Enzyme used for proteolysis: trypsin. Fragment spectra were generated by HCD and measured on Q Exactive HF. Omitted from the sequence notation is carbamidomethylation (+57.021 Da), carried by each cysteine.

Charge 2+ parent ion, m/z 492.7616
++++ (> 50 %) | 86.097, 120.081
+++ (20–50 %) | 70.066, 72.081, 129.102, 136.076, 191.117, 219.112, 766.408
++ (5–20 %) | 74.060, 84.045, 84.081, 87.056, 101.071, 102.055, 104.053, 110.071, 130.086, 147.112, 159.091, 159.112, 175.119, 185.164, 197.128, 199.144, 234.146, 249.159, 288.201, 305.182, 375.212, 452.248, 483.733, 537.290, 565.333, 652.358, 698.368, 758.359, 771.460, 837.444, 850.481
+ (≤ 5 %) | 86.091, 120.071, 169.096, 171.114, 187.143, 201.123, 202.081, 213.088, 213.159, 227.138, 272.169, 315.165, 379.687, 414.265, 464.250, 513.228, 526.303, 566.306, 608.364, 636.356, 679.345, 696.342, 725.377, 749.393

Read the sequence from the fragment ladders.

With a charge of 2+, the precursor at m/z 492.7616 amounts to 983.509 Da as a neutral molecule.

y ladder from the C-terminus, baseline water + proton = 19.018:
y1 147.112: +128.094 = K
y2 234.146: +87.034 = S
y3 305.182: +71.036 = A
y4 452.248: +147.066 = F
y5 565.333: +113.085 = L/I
y6 652.358: +87.025 = S
y7 766.408: +114.050 = N
y8 837.444: +71.036 = A
From: last y ion; to: whole peptide (MH+); difference: 147.07 = F

Spectrum assigned to FANSLFASK (calc. 983.508 Da). The mass differences alone cannot distinguish L from I.

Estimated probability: 0.99
Interpreted peaks: imm(K-NH3) = 84.081 | imm(L/I) = 86.097 | imm(N) = 87.056 | imm(F) = 120.081 | y1-H2O+ = 129.102 | y1-NH3+ = 130.086 | y1+ = 147.112 | a2+ = 191.117 | int. SL = 201.123 | int. NS = 202.081 | b2+ = 219.112 | y2+ = 234.146 | y3+ = 305.182 | int. NSL = 315.165 | y4+ = 452.248 | y5+ = 565.333 | y6+ = 652.358 | y7+ = 766.408 | y8+ = 837.444